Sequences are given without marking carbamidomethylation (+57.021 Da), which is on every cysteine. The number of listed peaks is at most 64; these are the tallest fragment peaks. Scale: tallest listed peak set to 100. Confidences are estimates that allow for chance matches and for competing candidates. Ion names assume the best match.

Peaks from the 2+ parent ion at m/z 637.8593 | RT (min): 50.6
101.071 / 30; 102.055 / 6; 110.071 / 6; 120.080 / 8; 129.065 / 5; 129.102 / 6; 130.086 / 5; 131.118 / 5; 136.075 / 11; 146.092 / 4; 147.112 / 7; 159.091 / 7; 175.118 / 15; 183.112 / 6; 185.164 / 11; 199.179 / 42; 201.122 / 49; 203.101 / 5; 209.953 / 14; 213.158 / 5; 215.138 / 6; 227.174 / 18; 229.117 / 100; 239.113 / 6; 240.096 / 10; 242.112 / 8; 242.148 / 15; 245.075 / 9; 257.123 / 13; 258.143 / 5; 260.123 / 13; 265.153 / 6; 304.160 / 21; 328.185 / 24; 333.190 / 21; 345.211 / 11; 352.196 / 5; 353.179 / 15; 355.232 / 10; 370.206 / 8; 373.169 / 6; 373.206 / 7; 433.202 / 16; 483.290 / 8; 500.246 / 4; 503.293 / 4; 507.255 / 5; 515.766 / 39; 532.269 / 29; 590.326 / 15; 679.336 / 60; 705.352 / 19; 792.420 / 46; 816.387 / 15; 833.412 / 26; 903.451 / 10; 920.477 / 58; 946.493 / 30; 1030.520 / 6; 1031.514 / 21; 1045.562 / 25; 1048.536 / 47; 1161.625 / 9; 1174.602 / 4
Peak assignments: y(1) = 175.12, y(2) = 304.16, y(3) = 433.20, y(4) = 532.27, y(5) = 679.34, y(6) = 792.42, y(7) = 920.48, y(8) = 1048.54, y(9) = 1161.63, b(2) = 227.17, b(3) = 355.23, b(4) = 483.29, y(7)-NH3 = 903.45, y(8)-H2O = 1030.52, y(8)-NH3 = 1031.51, y(8)-H2O²⁺ = 515.77, a(2) = 199.18, VE-CO internal = 201.12, VE internal = 229.12, LQ internal = 242.15, QQ internal = 257.12, LQQ internal = 370.21, immonium Q = 101.07, immonium E = 102.06, immonium F = 120.08
Assignment: ILQQLFVEER (secure)
Elemental formula: C58H95N15O17
Error: +0.8 ppm
Matched intensity: 63%
Cleavages seen: 9 of 9
Neutral mass: 1273.704 Da
Residues the ladder does not order: none

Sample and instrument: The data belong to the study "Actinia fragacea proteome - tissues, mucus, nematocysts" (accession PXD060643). Organism: Actinia fragacea. The sample: extract: SDT buffer protein extract, trypsin digest. The digesting enzyme was trypsin. The mass spectrometer was Q Exactive HF.